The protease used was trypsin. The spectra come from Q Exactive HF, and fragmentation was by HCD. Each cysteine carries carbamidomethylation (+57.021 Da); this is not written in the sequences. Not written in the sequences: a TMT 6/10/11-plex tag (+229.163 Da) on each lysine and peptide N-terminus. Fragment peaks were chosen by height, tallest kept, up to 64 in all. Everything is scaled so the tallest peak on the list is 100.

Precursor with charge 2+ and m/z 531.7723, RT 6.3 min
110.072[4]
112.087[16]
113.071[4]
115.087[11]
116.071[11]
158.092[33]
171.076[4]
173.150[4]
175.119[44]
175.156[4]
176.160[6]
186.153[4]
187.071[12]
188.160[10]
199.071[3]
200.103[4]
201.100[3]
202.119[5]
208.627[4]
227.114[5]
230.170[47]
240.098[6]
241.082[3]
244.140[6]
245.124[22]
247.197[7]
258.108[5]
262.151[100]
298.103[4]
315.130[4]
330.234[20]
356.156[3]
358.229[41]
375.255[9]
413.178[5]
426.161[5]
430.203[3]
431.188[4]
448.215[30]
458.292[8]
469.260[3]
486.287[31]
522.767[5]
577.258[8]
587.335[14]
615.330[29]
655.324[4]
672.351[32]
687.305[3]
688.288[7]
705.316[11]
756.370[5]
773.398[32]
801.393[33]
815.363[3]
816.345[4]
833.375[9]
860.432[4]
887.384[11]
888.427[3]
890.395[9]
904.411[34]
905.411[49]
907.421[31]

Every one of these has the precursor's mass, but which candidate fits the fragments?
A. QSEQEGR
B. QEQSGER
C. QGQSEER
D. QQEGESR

Choose D, QQEGESR.

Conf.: 0.99
Fragment ions: 262.151 -> y2, 230.170 -> intact tag, 175.119 -> y1, 358.229 -> b1, 801.393 -> b5, 158.092 -> y1-17, 773.398 -> a5, 672.351 -> b4, 486.287 -> b2, 448.215 -> y4, 615.330 -> b3, 245.124 -> y2-17, 330.234 -> a1, 112.087 -> imm(R-17), 587.335 -> a3, 187.071 -> int(EG), 705.316 -> y6, 577.258 -> y5, 458.292 -> a2, 688.288 -> y6-17, 244.140 -> y2-18, 240.098 -> int(QE-18), 522.767 -> parent-18^2, 258.108 -> int(QE), 655.324 -> b4-17, 431.188 -> y4-17, 860.432 -> a6, 315.130 -> int(QEG), 888.427 -> b6, 430.203 -> y4-18, 687.305 -> y6-18, 469.260 -> b2-17